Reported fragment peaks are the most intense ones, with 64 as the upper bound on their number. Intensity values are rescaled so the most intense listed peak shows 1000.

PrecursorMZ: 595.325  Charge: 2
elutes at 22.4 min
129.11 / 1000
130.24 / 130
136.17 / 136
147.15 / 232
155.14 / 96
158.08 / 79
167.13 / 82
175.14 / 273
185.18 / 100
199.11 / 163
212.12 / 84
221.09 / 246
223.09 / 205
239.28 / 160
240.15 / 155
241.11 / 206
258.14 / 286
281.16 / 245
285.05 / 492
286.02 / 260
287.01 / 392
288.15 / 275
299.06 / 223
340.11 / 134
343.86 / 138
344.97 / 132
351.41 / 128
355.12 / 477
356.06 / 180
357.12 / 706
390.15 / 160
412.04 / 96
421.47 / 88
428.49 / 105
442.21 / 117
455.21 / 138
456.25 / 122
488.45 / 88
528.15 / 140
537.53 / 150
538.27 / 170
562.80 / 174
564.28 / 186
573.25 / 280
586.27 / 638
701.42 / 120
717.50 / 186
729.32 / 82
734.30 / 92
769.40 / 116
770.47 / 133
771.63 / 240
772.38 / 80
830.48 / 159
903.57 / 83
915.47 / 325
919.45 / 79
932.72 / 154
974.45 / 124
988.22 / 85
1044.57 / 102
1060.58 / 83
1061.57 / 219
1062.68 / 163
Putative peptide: KSGSIVEVDQK
Posterior probability: 99%
PTMs: none
Molecular formula: C50H88N14O19
Theoretical neutral mass: 1188.6350 Da
Bonds covered: 9 of 10
Protein: Formyl-CoA:oxalate CoA-transferase (frc, I7G1A9)
Protein positions: 377-387
Protein's organism: Mycolicibacterium smegmatis
Residues whose order the peaks leave open: G3-S4
Peak identities: y1-18 129.11, precursor-18^2+ 586.27, b6^2+ 287.01, b9 915.47, y2-17 258.14, y1 147.15, y10 1061.57, y6 717.50, b2-17 199.11, y10 isotope 1062.68, y3 390.15, y7 830.48, b5-18 455.21, y9 974.45, b7 701.42, y10-17 1044.57, a8 772.38

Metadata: Origin (species): Mycolicibacterium smegmatis. Recorded for this sample: material: whole cells; medium: Middlebrook 7H9; time: mid-exponential phase (OD600 0.8); genotype: nagA deletion mutant. The digestion used trypsin. Recorded on Orbitrap Fusion. Low-resolution MS/MS; allow 0.5 m/z on fragment masses.